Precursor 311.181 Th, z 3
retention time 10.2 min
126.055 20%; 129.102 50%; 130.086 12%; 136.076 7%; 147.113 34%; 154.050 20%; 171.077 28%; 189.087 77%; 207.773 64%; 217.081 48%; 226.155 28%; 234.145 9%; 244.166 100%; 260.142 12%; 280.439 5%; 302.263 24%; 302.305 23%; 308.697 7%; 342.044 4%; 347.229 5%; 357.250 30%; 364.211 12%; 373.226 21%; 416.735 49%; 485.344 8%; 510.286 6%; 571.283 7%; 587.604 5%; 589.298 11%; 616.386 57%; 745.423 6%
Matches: {"VSEMKLPK": "almost certain"}
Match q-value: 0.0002
Precursor neutral mass: 930.521 Da
Order not fixed by the main ion series: none
Assignments:
| m/z | ion |
|---|---|
| 244.17 | y2+ |
| 616.39 | y5+ |
| 129.10 | y1-H2O+ |
| 416.74 | y7++ |
| 147.11 | y1+ |
| 357.25 | y3+ |
| 226.16 | y2-H2O+ |
| 373.23 | internal MKL |
| 130.09 | y1-NH3+ |
| 364.21 | y6-H2O++ |
| 485.34 | y4+ |
| 308.70 | y5++ |
| 745.42 | y6+ |

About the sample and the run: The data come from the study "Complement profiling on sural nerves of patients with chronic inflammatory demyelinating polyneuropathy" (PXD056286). The analysed material came from Homo sapiens. Sample details: material: sural nerve. Digested with trypsin. The measurements used Q Exactive HF as the mass spectrometer and HCD for fragmentation.